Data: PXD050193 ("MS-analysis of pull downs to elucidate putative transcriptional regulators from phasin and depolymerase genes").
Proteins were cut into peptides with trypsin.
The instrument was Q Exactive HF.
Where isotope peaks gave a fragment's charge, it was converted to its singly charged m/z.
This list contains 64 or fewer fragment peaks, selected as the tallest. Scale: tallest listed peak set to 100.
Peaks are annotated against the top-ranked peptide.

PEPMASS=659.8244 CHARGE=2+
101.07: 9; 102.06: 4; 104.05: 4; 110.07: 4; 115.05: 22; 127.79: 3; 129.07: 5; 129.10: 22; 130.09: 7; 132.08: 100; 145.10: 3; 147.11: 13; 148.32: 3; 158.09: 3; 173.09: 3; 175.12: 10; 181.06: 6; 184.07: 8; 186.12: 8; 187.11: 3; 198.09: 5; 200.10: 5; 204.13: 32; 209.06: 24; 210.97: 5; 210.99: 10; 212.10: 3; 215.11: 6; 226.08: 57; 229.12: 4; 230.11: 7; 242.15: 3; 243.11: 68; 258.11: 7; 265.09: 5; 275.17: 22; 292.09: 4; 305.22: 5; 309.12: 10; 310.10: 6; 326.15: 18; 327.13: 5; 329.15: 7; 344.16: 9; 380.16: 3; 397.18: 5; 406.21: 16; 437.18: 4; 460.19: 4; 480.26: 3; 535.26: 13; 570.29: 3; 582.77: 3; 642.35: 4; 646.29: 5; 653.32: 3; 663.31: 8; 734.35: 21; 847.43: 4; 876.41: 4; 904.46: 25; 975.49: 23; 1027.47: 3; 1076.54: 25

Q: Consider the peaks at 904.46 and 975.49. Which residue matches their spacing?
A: The separation is 71.03, consistent with alanine (A) at residue mass 71.04.

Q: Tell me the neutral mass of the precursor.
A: Result 1317.634 Da; calc: (m/z − 1.00728) × 2.

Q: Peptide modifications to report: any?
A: No modifications to list.

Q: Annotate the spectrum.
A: b2 = 243.11, b2-NH3 = 226.08, y2 = 204.13, y9 = 904.46, y11 = 1076.54, y10 = 975.49, y1-H2O = 129.10, y3 = 275.17, y7 = 734.35, b3-H2O = 326.15, y4 = 406.21, y1 = 147.11, y5 = 535.26, b3 = 344.16, immonium Q = 101.07, y2-H2O = 186.12, y6 = 663.31, internal-AQE = 329.15, y1-NH3 = 130.09, internal-QE = 258.11, internal-QT = 230.11, a2 = 215.11, internal-AQ = 200.10, b3-NH3 = 327.13, y6-NH3 = 646.29, internal-AG = 129.07, b4-H2O = 397.18, y8 = 847.43, immonium M = 104.05, internal-AQEM = 460.19, immonium E = 102.06, internal-AGL = 242.15, internal-TA-CO = 145.10, internal-TA = 173.09, internal-QT-H2O = 212.10, y2-NH3 = 187.11

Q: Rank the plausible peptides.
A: NQTAGLAQEMAGK (confidence 0.99)

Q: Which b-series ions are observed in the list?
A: b2 and b3.

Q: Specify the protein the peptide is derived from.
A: Pilus assembly protein (H16_A0977, Q0KD01), residues 58 to 70; the same sequence is also encoded elsewhere (other genes: 1).

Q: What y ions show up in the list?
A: y1, y2, y3, y4, y5, y6, y7, y8, y9, y10 and y11.